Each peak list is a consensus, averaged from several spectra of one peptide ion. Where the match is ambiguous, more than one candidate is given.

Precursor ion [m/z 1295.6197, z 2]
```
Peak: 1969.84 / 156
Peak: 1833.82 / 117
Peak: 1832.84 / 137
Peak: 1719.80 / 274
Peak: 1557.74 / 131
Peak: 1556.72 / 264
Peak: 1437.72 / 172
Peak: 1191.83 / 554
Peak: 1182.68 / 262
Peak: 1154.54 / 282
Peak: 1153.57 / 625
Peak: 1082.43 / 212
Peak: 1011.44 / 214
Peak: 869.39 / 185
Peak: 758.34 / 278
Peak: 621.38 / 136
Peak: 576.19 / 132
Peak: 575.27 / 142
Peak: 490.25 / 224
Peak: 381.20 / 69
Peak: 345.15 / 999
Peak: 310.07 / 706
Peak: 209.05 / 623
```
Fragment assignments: 345.15 [y3] | 310.07 [b3] | 1153.57 [y11] | 209.05 [b2] | 1191.83 [y22 2+] | 1154.54 [y11 isotope] | 758.34 [b7] | 1719.80 [y16] | 1556.72 [y15] | 1182.68 [y22-H2O 2+] | 490.25 [b5-H2O] | 1011.44 [y9] | 1082.43 [y10] | 869.39 [y7] | 1437.72 [b13] | 1969.84 [y18] | 1832.84 [y17] | 621.38 [b6] | 1557.74 [y15 isotope] | 1833.82 [y17 isotope]
Suggested sequence: AHTPTIHLYSSNDAAAADFFDLGR [strong]
PTMs: none
Theoretical neutral mass: 2589.2248 Da
Intensity explained: 95%
Bonds covered: 11 of 23
Order not fixed by the main ion series: A1-H2, P4-I6, S10-D13, D18-D21, L22-R24

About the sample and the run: organism=Zea mays. Fragmentation: HCD. Fragment m/z values are accurate only to about 0.5.